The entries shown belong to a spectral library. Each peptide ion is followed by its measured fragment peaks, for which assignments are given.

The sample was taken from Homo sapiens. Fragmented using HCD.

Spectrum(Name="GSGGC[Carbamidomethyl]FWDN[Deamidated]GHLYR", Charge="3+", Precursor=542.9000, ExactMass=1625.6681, msms={110.071: (57, "immonium H"), 115.050: (10, "GG internal"), 117.066: (35, "a2"), 120.081: (100, "immonium F"), 127.050: (26, "b2-H2O"), 129.102: 55, 130.065: 15, 132.077: 14, 133.043: (49, "immonium C(cam)"), 136.076: (21, "immonium Y"), 139.050: 20, 145.060: (34, "b2"), 147.112: 10, 156.076: 9, 159.091: (48, "immonium W"), 175.086: 25, 175.119: (44, "y1"), 184.071: (28, "b3-H2O"), 218.059: (17, "GC[Carbamidomethyl] internal"), 253.093: 9, 275.080: (35, "GGC[Carbamidomethyl] internal"), 280.110: 30, 294.666: (12, "y4 2+"), 306.159: (18, "FW-CO internal"), 323.176: (11, "y5 2+"), 326.181: 11, 334.154: (9, "FW internal"), 338.181: (27, "y2"), 380.690: (12, "y6 2+"), 438.203: (19, "y7 2+"), 451.266: (30, "y3"), 522.730: (37, "y8-NH3 2+"), 531.243: (28, "y8 2+"), 588.324: (11, "y4"), 604.777: (19, "y9 2+"), 645.344: (41, "y5"), 760.372: (35, "y6"), 875.398: (64, "y7"), 1061.478: (40, "y8"), 1208.545: (10, "y9")})
Estimated confidence: fairly high, 90%